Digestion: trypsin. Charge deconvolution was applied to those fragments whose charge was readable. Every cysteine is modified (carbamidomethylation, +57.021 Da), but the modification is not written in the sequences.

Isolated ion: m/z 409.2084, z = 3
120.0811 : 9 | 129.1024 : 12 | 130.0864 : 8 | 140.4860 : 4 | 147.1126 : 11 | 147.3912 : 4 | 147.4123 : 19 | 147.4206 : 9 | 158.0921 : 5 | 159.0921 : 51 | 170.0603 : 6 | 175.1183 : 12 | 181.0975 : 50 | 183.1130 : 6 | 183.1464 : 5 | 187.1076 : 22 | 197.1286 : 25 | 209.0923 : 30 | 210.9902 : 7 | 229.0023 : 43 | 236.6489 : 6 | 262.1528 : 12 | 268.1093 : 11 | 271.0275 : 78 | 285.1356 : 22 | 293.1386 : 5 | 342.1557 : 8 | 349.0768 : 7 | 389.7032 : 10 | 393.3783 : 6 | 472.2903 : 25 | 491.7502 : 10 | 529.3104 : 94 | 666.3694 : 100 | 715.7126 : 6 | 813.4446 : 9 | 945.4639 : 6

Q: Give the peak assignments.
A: 175.1183 y1 +R; 262.1528 y2 +S; 472.2903 y4 +PI; 236.6489 y4++; 529.3104 y5 +G; 666.3694 y6 +H; 813.4446 y7 +F; 158.0921 y1-NH3; 491.7502 y8-NH3++; 209.0923 b2-H2O; 285.1356 int(FH); 342.1557 int(FHG); 120.0811 imm(F); 159.0921 imm(W)

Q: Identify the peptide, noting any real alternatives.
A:
- EPWFHGPISR [99%]